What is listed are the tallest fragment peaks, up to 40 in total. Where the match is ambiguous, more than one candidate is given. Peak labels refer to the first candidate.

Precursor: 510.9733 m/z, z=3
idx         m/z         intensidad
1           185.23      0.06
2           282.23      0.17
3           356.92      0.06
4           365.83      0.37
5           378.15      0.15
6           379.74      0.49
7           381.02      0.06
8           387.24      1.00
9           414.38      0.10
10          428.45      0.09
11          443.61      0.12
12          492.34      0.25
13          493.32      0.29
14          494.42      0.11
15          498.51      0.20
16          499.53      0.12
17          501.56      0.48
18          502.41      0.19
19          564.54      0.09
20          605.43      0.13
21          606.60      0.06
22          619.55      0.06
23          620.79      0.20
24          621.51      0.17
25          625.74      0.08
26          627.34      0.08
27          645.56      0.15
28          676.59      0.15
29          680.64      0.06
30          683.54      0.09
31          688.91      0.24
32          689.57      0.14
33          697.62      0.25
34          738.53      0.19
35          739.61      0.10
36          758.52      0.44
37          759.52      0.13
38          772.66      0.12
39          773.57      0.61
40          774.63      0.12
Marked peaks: 387.24 = y7++ | 773.57 = y7 | 379.74 = b6++ | 758.52 = b6 | 697.62 = y12++ | 620.79 = b11++ | 676.59 = y6 | 645.56 = b5 | 759.52 = b6 iso1 | 605.43 = y5 | 774.63 = y7 iso1 | 428.45 = b7++ | 564.54 = b10++ | 627.34 = b5-H2O | 606.60 = y5 iso1
Best match: HEK(+8)LELPASNIK(+8)K(+8) - 99%
PTMs: a heavy SILAC label on K3, a heavy SILAC label on K12 and a heavy SILAC label on K13; Molecular formula: C49[13C]18H115N13[15N]6O20; Mass error: -0.7 ppm; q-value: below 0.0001; From protein: Small ribosomal subunit protein uS8 (rpsH, A6QJ78); Organism: Staphylococcus aureus; Precursor neutral mass: 1529.898 Da

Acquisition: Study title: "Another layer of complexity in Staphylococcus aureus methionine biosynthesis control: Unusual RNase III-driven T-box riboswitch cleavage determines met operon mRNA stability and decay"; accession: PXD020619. Source species: Staphylococcus aureus subsp. aureus str. Newman. Digestion enzyme: trypsin. Fragments were measured at unit resolution, so match them within 0.5 m/z.